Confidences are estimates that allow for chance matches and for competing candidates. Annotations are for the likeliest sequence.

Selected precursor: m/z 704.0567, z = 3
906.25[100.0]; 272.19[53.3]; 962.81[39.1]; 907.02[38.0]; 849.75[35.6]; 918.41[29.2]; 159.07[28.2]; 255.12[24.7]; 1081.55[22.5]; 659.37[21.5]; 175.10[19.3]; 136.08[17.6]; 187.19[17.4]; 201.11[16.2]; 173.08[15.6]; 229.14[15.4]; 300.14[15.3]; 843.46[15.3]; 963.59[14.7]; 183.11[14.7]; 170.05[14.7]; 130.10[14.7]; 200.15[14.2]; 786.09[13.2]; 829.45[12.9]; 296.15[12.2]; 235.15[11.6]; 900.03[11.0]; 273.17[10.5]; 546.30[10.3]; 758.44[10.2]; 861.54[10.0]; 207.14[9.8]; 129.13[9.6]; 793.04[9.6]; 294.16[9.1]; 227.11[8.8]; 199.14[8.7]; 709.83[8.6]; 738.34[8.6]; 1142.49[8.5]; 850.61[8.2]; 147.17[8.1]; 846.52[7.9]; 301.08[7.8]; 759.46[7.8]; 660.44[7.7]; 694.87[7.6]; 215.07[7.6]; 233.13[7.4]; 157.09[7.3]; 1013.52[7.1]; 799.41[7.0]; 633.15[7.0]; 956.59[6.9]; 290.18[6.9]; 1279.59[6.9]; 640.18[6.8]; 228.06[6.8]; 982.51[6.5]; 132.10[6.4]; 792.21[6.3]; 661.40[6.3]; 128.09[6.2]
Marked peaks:
136.08 imm(Y)
157.09 y1-H2O
159.07 imm(W)
175.10 y1
272.19 a2
300.14 b2
659.37 y6
660.44 y6+i
758.44 y7
829.45 y8
846.52 b6
849.75 y15(2+)
906.25 y16(2+)
962.81 y17(2+)
First choice: WLLNYRPQPLAVGAEINR (prob. 99%)
Formula: C97H152N28O25
Matched intensity: 40%
Bonds covered: 8 of 17
Taxon: Mycolicibacterium smegmatis
Measured neutral mass: 2109.148 Da
Residues the ladder does not order: N4-R6, P7-L10, G13-N17

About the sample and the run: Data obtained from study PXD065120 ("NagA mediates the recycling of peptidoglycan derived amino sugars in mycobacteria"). This sample is of Mycolicibacterium smegmatis origin. Sample conditions: material: whole cells; medium: Middlebrook 7H9; time: mid-exponential phase (OD600 0.8); genotype: nagA deletion mutant. Cleavage enzyme: trypsin. These spectra were measured on Orbitrap Fusion. Fragment tolerance: 0.5 m/z.